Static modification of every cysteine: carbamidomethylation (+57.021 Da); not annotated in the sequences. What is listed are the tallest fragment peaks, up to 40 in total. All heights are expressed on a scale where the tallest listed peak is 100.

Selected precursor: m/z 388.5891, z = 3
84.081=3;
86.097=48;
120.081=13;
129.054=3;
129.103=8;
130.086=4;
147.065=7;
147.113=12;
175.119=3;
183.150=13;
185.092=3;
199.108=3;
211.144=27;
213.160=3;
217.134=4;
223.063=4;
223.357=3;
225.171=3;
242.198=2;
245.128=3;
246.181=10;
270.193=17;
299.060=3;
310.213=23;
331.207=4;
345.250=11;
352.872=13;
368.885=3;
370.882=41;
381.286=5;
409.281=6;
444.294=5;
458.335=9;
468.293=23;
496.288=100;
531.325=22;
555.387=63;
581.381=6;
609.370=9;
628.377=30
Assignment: RIPEIPLVVK
Reliability: 0.99
PTMs: none; Chemical formula: C55H98N14O13; Calculated monoisotopic mass: 1162.7438 Da; Mass error: +1.5 ppm; Bond coverage: 7 of 9; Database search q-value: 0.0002; Source protein: Large ribosomal subunit protein uL15 (BJF96_g8253, A0A2J8FAG5); Position in protein: 117-126; Species: Verticillium dahliae; Neutral mass: 1162.745 Da; Termini: one end was not made by the enzyme
Assigned peaks: b4 = 496.288; y5 = 555.387; Imm-L/I = 86.097; internal-IP = 211.144; internal-PLV = 310.213; a4 = 468.293; b2 = 270.193; internal-IP-CO = 183.150; y1 = 147.113; y3 = 345.250; y2 = 246.181; b5 = 609.370; y4 = 458.335; y1-H2O = 129.103; internal-PLVV = 409.281; a5 = 581.381; y1-NH3 = 130.086; Imm-K-NH3 = 84.081; internal-LV = 213.160; b3-H2O^2 = 175.119; a2 = 242.198

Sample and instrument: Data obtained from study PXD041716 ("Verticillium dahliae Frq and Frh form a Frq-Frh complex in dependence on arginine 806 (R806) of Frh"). Source species: Verticillium dahliae JR2. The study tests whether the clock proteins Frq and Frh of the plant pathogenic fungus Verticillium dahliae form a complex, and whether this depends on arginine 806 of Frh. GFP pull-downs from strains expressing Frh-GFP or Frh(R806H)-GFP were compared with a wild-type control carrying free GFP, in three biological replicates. The sample: strain: JR2; material: mycelium; medium: simulated xylem medium; time: 2 days; extract: GFP pull-down eluate. The peptides result from digestion with trypsin. The measurements were made on Q Exactive HF. Multiply charged fragments may be listed at their singly charged m/z, since the data were charge-deconvoluted.